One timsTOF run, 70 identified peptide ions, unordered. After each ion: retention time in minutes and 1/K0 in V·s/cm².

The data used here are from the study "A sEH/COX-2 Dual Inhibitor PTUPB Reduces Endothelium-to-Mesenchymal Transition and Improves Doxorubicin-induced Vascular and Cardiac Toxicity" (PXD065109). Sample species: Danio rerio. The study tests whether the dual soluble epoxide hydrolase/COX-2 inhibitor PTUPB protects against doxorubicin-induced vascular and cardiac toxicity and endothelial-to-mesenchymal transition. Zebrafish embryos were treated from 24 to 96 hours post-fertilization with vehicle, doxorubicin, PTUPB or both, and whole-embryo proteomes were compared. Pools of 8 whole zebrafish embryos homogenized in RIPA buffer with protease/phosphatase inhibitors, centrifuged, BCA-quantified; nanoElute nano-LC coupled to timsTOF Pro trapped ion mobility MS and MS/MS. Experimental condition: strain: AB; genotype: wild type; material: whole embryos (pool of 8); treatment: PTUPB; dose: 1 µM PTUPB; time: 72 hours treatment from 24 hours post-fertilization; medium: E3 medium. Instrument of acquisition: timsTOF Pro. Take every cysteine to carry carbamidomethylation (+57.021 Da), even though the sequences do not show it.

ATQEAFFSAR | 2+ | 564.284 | 32.3 min | 0.847
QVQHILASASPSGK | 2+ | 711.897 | 25.6 min | 0.973
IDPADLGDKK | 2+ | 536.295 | 24.8 min | 0.841
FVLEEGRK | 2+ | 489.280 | 25.4 min | 0.806
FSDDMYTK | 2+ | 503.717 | 26.2 min | 0.810
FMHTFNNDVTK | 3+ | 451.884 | 28.4 min | 0.720
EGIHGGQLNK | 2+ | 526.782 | 19.3 min | 0.828
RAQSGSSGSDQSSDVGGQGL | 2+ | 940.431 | 23.3 min | 1.052
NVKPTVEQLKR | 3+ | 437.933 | 22.6 min | 0.753
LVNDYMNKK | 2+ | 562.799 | 23.1 min | 0.874
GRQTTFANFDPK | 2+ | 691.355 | 30.3 min | 0.947
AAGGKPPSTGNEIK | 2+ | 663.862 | 19.5 min | 0.923
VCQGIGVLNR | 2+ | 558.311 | 31.3 min | 0.855
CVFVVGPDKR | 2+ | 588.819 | 30.0 min | 0.886
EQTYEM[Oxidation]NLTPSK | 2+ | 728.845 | 25.6 min | 0.953
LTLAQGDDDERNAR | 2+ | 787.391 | 23.7 min | 1.026
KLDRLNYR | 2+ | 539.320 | 22.1 min | 0.854
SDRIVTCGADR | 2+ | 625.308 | 20.2 min | 0.890
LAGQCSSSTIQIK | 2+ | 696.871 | 28.3 min | 0.945
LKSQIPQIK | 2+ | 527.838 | 28.1 min | 0.843
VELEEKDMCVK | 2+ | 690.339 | 28.1 min | 0.955
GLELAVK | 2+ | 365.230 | 31.8 min | 0.706
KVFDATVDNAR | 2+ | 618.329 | 25.0 min | 0.880
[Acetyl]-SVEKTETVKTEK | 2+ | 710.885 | 42.8 min | 0.946
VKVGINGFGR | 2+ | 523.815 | 31.7 min | 0.852
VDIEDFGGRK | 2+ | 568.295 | 30.1 min | 0.870
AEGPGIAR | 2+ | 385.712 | 27.7 min | 0.714
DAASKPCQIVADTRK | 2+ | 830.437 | 24.4 min | 1.057
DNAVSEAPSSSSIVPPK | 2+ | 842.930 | 60.7 min | 1.036
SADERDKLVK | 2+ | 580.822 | 18.5 min | 0.888
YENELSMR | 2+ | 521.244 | 26.9 min | 0.846
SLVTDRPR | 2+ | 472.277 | 21.1 min | 0.813
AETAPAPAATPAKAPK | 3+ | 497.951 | 22.2 min | 0.864
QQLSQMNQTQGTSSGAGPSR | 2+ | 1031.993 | 23.4 min | 1.133
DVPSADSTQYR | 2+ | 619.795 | 23.4 min | 0.869
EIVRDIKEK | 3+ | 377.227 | 20.7 min | 0.701
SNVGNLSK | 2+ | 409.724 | 18.6 min | 0.717
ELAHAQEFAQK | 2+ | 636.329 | 23.6 min | 0.926
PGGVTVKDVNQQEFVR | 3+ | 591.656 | 62.3 min | 0.823
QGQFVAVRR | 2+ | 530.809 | 23.5 min | 0.851
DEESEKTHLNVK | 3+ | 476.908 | 20.5 min | 0.762
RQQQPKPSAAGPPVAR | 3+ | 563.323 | 20.7 min | 0.780
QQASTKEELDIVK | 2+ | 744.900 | 28.4 min | 1.026
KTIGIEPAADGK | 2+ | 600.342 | 24.4 min | 0.893
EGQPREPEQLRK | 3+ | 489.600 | 19.8 min | 0.700
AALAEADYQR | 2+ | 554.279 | 24.6 min | 0.842
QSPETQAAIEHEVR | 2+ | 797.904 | 25.9 min | 1.043
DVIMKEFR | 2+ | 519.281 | 32.2 min | 0.836
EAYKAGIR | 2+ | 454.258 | 19.5 min | 0.778
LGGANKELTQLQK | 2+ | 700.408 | 27.3 min | 0.993
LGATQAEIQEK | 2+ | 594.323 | 24.2 min | 0.870
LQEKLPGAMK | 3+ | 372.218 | 27.1 min | 0.707
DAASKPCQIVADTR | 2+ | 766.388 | 26.5 min | 0.982
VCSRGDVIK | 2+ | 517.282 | 19.4 min | 0.827
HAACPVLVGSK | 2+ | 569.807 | 24.2 min | 0.860
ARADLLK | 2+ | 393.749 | 21.2 min | 0.780
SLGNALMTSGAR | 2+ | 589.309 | 32.1 min | 0.877
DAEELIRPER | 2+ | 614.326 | 28.6 min | 0.884
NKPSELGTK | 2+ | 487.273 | 16.2 min | 0.787
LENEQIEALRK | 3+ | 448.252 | 27.7 min | 0.728
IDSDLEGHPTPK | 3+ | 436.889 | 23.4 min | 0.753
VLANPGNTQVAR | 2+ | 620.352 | 24.8 min | 0.893
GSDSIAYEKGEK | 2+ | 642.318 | 20.0 min | 0.925
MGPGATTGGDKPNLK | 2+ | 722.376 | 23.2 min | 0.983
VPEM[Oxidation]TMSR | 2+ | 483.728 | 19.8 min | 0.795
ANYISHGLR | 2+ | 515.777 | 62.9 min | 0.832
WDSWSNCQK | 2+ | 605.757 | 27.4 min | 0.866
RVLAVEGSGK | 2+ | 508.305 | 21.3 min | 0.803
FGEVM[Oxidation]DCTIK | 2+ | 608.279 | 28.3 min | 0.871
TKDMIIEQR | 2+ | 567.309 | 24.4 min | 0.888